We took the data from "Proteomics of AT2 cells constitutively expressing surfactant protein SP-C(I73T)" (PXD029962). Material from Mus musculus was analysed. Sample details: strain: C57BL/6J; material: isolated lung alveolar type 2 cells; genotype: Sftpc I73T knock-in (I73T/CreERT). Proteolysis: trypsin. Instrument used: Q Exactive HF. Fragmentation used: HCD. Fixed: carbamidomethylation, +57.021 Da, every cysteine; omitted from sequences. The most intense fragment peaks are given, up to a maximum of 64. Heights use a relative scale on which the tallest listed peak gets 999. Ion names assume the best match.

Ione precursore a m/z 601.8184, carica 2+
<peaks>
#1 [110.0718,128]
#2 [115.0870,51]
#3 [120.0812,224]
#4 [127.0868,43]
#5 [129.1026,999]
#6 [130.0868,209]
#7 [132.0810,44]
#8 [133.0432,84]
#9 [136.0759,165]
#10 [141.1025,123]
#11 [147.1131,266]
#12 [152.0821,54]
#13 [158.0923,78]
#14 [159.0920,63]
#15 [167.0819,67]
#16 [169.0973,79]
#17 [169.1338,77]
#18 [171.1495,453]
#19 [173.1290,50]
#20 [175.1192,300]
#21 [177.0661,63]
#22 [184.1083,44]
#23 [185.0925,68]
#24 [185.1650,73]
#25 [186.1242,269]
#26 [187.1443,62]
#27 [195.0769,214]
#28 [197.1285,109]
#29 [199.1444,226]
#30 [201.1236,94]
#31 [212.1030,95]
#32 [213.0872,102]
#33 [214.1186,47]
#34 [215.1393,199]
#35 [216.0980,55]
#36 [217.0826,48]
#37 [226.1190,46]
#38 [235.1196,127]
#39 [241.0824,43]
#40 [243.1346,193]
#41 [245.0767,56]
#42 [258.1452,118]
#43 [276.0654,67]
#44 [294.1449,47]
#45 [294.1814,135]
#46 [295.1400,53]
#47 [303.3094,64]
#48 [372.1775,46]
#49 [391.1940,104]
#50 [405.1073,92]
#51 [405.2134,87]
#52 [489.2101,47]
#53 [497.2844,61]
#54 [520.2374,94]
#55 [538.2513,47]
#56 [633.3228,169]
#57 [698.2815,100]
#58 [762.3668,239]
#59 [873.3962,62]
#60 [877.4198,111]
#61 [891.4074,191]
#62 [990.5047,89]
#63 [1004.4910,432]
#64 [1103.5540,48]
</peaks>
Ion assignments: 158.0923: y(1)-NH3; 171.1495: a(2); 175.1192: y(1); 199.1444: b(2); 372.1775: int LEE; 391.1940: y(3); 520.2374: y(4); 633.3228: y(5); 762.3668: y(6); 873.3962: y(7)-H2O; 891.4074: y(7); 1004.4910: y(8); 1103.5540: y(9)
ID: VVLEELESER
Probability correct: 99%
Modifications: none; Formula: C51H87N13O20; Calculated mass: 1201.6190 Da; Mass error: +2.7 ppm; Matched intensity: 29%; Backbone bonds with an ion: 8 of 9; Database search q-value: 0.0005; Order not fixed by the main ion series: S8-E9